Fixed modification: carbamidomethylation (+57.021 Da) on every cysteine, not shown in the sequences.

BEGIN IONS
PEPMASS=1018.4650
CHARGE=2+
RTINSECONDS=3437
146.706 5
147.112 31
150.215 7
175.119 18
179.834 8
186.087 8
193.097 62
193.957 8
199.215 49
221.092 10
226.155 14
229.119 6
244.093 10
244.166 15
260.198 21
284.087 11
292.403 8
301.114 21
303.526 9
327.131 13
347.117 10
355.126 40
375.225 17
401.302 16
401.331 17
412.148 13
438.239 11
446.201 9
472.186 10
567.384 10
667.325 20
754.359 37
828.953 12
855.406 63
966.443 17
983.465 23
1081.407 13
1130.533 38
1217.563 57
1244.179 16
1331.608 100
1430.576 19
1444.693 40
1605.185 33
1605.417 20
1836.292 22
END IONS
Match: GYQGDALNSFQTSYEDLK, very high
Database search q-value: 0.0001; Residues the ladder does not order: G1-Y2, Q3-A6, Y14-E15
Fragment ions: 147.11 [y1], 186.09 [int. QG], 193.10 [a2], 221.09 [b2], 229.12 [int. DL], 244.09 [int. GDA], 260.20 [y2], 301.11 [int. QGD], 375.23 [y3], 667.33 [y5], 754.36 [y6], 855.41 [y7], 966.44 [y8-17], 983.47 [y8], 1130.53 [y9], 1217.56 [y10], 1331.61 [y11], 1444.69 [y12]

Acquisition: Species of origin: Schistosoma mansoni. Proteins were subjected to digestion with trypsin.